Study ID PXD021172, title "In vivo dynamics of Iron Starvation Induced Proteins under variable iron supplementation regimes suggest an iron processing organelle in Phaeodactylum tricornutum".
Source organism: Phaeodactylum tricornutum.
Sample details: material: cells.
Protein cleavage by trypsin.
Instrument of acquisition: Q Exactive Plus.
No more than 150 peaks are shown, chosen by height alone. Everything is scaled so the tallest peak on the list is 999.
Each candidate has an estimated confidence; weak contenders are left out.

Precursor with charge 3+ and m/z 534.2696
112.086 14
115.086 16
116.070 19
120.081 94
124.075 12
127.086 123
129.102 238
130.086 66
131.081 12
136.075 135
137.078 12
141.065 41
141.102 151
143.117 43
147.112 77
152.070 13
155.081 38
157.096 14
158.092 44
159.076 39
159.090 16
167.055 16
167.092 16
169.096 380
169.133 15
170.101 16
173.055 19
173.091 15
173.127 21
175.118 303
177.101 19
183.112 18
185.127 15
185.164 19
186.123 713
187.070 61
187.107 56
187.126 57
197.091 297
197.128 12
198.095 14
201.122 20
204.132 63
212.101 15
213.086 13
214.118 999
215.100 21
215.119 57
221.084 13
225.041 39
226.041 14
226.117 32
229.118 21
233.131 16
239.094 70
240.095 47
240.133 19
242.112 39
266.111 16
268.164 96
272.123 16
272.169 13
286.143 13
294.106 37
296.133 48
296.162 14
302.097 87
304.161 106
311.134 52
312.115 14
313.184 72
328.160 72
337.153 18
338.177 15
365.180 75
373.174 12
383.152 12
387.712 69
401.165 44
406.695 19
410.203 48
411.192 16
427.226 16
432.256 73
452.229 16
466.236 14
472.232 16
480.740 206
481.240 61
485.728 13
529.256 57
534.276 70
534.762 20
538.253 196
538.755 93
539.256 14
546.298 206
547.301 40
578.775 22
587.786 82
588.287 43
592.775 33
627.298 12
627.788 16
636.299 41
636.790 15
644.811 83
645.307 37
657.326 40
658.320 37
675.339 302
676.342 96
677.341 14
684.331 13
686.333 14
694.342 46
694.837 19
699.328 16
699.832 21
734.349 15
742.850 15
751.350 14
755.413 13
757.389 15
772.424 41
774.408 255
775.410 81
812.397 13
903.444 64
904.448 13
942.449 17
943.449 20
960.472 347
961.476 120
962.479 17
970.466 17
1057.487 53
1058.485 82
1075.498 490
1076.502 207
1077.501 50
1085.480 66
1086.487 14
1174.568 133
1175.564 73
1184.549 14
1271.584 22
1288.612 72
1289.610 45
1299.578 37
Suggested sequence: VNVNVDGEVENKER 99%
Modifications: none
Molecular formula: C65H109N21O26
Calculated monoisotopic mass: 1599.7853 Da
Precursor mass error: +1.1 ppm
Intensity explained: 69%
Observed mass: 1599.787 Da
Peaks accounted for: Imm-R-NH3 112.086, y1-NH3+ 158.092, internal GE-CO 159.076, internal DG 173.055, y1+ 175.118, a2+ 186.123, internal GE 187.070, internal VD-CO 187.107, a2+ iso1 187.126, b2-NH3+ 197.091, b2-NH3+ iso1 198.095, internal EV-CO 201.122, b2+ 214.118, internal VD 215.100, b2+ iso1 215.119, internal EV 229.118, internal VDG 272.123, b3-NH3+ 296.162, internal DGE 302.097, y2+ 304.161, b3+ 313.184, internal NVN 328.160, y5++ 338.177, y6++ 387.712, internal VDGE 401.165, b4-NH3+ 410.203, b4+ 427.226, y3+ 432.256, y7++ 452.229, y8++ 480.740, y8++ iso1 481.240, y9++ 538.253, y9++ iso1 538.755, y9++ iso2 539.256, y4+ 546.298, y4+ iso1 547.301, y10++ 587.786, y10++ iso1 588.287, y11-NH3++ 636.299, y11++ 644.811, y11++ iso1 645.307, y5-H2O+ 657.326, y5-NH3+ 658.320, y5+ 675.339, y5+ iso1 676.342, y5+ iso2 677.341, y12++ 694.342, y12++ iso1 694.837, y13-NH3++ 742.850, y6-NH3+ 757.389, y6+ 774.408, y6+ iso1 775.410, y7+ 903.444, y7+ iso1 904.448, y8-NH3+ 943.449, y8+ 960.472, y8+ iso1 961.476, y8+ iso2 962.479, y9-H2O+ 1057.487, y9+ 1075.498, y9+ iso1 1076.502, y9+ iso2 1077.501, y10+ 1174.568, y10+ iso1 1175.564, y11-NH3+ 1271.584, y11+ 1288.612, y11+ iso1 1289.610